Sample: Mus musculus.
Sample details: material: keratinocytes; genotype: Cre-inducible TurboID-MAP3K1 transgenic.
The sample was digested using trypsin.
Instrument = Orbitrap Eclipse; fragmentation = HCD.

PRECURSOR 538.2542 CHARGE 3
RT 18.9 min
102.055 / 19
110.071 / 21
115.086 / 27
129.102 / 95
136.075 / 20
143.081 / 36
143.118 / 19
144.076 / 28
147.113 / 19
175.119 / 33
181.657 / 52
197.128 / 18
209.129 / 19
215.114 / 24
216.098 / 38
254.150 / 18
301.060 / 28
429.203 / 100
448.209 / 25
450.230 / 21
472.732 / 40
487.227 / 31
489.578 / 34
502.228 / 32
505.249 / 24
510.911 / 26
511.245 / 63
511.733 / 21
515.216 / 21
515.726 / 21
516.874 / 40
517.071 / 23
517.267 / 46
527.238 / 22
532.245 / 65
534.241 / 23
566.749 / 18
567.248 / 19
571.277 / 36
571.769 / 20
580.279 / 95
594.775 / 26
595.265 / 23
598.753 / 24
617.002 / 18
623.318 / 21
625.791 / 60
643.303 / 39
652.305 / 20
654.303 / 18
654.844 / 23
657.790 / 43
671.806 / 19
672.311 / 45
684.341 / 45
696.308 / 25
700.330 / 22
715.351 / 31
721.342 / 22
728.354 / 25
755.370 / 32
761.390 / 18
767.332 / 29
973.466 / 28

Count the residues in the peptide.
Number of residues: 17.

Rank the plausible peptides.
AAAGGPSQAM(+15.99)APHTSSR, probability 99%

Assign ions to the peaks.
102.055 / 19 ?
110.071 / 21 H immonium
115.086 / 27 a2
129.102 / 95 ?
136.075 / 20 ?
143.081 / 36 b2
143.118 / 19 ?
144.076 / 28 ?
147.113 / 19 ?
175.119 / 33 y1
181.657 / 52 ?
197.128 / 18 ?
209.129 / 19 ?
215.114 / 24 ?
216.098 / 38 ?
254.150 / 18 ?
301.060 / 28 ?
429.203 / 100 ?
448.209 / 25 ?
450.230 / 21 y4
472.732 / 40 ?
487.227 / 31 y9²⁺
489.578 / 34 ?
502.228 / 32 ?
505.249 / 24 ?
510.911 / 26 ?
511.245 / 63 ?
511.733 / 21 ?
515.216 / 21 ?
515.726 / 21 ?
516.874 / 40 ?
517.071 / 23 ?
517.267 / 46 ?
527.238 / 22 ?
532.245 / 65 precursor-H2O³⁺
534.241 / 23 ?
566.749 / 18 ?
567.248 / 19 ?
571.277 / 36 ?
571.769 / 20 ?
580.279 / 95 ?
594.775 / 26 y11²⁺
595.265 / 23 ?
598.753 / 24 ?
617.002 / 18 ?
623.318 / 21 ?
625.791 / 60 ?
643.303 / 39 y12²⁺
652.305 / 20 ?
654.303 / 18 ?
654.844 / 23 ?
657.790 / 43 ?
671.806 / 19 y13²⁺
672.311 / 45 ?
684.341 / 45 y6
696.308 / 25 ?
700.330 / 22 y14²⁺
715.351 / 31 ?
721.342 / 22 ?
728.354 / 25 ?
755.370 / 32 y7
761.390 / 18 ?
767.332 / 29 ?
973.466 / 28 y9

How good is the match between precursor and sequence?
Taking 538.2547 as the calculated m/z, the error equals -1.0 ppm.

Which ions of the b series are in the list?
b2.